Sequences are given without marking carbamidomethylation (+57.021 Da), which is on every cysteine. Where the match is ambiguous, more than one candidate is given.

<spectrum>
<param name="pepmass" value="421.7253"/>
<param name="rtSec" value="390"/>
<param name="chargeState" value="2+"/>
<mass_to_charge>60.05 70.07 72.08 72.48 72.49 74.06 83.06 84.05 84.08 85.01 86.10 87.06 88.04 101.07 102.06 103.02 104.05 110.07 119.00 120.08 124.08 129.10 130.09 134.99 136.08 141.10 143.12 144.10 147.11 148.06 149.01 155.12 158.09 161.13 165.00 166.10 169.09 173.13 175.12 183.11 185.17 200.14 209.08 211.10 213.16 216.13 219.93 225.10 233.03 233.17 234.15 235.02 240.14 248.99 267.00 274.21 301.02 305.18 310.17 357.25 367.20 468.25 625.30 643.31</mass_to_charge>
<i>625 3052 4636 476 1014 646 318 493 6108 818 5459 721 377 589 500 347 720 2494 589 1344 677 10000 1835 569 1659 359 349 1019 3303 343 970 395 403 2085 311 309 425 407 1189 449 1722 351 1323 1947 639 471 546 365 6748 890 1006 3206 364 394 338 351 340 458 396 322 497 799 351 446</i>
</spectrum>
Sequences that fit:
* AKEFGYK, 0.90
Error: +3.1 ppm; Matched intensity: 34%; Cleavages seen: 4 of 6; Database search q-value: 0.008; Order not shown by the fragments: A1-K2, E3-F4
Marked peaks: {"147.11": "y1", "310.17": "y2", "367.20": "y3", "643.31": "y5", "200.14": "b2", "129.10": "y1-H2O", "130.09": "y1-NH3", "625.30": "y5-H2O", "183.11": "b2-NH3", "84.05": "Imm-E-H2O", "84.08": "Imm-K-NH3", "102.06": "Imm-E", "120.08": "Imm-F", "136.08": "Imm-Y"}

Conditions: The study covers Candidatus Kuenenia stuttgartensis and Candidatus Brocadia sapporoensis. Proteins were digested with trypsin. These are HCD spectra acquired on Q Exactive.